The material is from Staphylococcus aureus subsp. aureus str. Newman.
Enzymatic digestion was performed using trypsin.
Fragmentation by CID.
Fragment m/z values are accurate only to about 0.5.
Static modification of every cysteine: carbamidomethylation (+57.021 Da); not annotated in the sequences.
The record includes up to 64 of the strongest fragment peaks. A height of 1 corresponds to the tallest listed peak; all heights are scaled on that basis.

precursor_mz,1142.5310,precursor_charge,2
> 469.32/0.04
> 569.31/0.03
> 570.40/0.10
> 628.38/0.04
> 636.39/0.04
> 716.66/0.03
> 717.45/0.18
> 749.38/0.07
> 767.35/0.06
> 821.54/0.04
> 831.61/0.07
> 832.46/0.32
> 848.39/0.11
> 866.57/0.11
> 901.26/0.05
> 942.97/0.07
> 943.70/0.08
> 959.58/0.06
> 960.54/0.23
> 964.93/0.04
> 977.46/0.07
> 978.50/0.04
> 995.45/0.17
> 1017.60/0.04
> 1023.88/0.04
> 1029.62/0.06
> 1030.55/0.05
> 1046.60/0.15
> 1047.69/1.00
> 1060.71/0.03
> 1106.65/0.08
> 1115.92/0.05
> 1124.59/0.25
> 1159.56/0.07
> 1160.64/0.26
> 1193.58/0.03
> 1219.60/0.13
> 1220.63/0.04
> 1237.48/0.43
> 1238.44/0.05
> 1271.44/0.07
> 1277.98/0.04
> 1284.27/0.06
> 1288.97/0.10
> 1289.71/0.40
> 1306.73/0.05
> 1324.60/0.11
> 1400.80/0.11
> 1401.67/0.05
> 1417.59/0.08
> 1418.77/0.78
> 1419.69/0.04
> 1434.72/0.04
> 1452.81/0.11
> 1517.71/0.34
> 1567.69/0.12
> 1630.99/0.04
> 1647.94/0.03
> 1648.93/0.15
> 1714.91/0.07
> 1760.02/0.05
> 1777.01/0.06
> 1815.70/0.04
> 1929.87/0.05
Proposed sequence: GYSAEQMVEELSQDFTNISK[+8.0142] (0.99)
Formula: C91[13C]6H150N22[15N]2O37S; Theoretical neutral mass: 2283.0456 Da; Mass error: +0.8 ppm; Explained intensity: 79%; Bonds covered: 13 of 19; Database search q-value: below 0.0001; Organism: Staphylococcus aureus; Observed mass: 2283.047 Da
Interpreted peaks:
  469.32 y4
  570.40 y5
  717.45 y6
  832.46 y7
  960.54 y8
  1047.69 y9
  1160.64 y10
  1289.71 y11
  1418.77 y12
  1517.71 y13
  1648.93 y14
  1777.01 y15
  636.39 b6
  767.35 b7
  866.57 b8
  995.45 b9
  1124.59 b10
  1237.48 b11
  1324.60 b12
  1452.81 b13
  1567.69 b14
  1714.91 b15
  1815.70 b16
  1929.87 b17
  1029.62 y9-H2O
  1400.80 y12-H2O
  749.38 b7-H2O
  848.39 b8-H2O
  977.46 b9-H2O
  1219.60 b11-H2O
  1306.73 b12-H2O
  1434.72 b13-H2O
  1238.44 b11 iso1
  1419.69 y12 iso1